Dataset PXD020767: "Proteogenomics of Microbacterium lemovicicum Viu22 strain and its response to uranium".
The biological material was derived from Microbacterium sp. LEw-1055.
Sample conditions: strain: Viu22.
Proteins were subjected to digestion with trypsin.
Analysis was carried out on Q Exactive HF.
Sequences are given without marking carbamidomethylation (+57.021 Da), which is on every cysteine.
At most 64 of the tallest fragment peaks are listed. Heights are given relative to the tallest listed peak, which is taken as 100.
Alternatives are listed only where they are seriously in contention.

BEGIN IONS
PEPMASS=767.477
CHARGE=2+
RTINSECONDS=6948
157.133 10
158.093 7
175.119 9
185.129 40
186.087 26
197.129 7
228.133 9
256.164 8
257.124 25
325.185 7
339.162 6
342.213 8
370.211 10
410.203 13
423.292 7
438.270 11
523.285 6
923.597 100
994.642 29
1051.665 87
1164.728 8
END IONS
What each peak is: 175.119 [y1] | 923.597 [y9] | 994.642 [y10] | 1051.665 [y11] | 1164.728 [y12] | 185.129 [b2] | 256.164 [b3] | 370.211 [b4] | 158.093 [y1-NH3] | 523.285 [b6-NH3] | 157.133 [a2] | 342.213 [a4] | 186.087 [internal AN] | 197.129 [internal PV] | 228.133 [internal NL] | 257.124 [internal AAN] | 325.185 [internal GAPV]
Best candidate: IAANLGAPVLLVLGGR (high, 90%)
Elemental formula: C70H124N20O18; Calculated mass: 1532.9402 Da; Intensity explained: 91%; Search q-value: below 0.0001